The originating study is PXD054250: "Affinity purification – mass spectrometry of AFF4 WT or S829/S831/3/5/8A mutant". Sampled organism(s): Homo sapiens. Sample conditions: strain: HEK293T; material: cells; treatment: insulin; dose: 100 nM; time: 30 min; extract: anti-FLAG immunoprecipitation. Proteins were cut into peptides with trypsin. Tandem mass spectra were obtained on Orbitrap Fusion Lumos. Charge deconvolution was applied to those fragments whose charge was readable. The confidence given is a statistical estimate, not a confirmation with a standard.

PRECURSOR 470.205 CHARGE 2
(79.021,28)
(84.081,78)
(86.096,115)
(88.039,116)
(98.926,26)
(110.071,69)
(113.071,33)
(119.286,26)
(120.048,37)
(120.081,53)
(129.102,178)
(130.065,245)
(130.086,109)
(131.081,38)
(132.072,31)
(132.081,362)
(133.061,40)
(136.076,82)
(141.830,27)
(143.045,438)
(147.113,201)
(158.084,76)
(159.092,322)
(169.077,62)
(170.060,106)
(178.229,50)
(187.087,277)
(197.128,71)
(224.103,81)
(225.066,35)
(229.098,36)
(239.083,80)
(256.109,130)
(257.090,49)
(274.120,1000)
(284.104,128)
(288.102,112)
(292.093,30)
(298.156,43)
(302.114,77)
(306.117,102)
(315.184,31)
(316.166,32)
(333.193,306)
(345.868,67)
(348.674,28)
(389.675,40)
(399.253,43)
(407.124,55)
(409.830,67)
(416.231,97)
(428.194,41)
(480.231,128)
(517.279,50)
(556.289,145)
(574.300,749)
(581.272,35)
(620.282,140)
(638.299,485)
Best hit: DWGTM[+15.9949]WK (0.99)
Modifications: oxidation on M5; Elemental formula: C43H58N10O12S; Monoisotopic mass: 938.3956 Da; Share of listed intensity explained: 55%; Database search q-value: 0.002; Protein match: Dedicator of cytokinesis protein 4 (DOCK4, Q8N1I0); Position in protein: 95-101; Taxon: Homo sapiens
Explained peaks: 147.113 y1 | 333.193 y2 | 480.231 y3 | 581.272 y4 | 638.299 y5 | 302.114 b2 | 129.102 y1-H2O | 130.086 y1-NH3 | 315.184 y2-H2O | 316.166 y2-NH3 | 416.231 y3-CH4SO | 517.279 y4-CH4SO | 574.300 y5-CH4SO | 620.282 y5-H2O | 284.104 b2-H2O | 88.039 a1 | 274.120 a2 | 84.081 K-NH3 immonium | 159.092 W immonium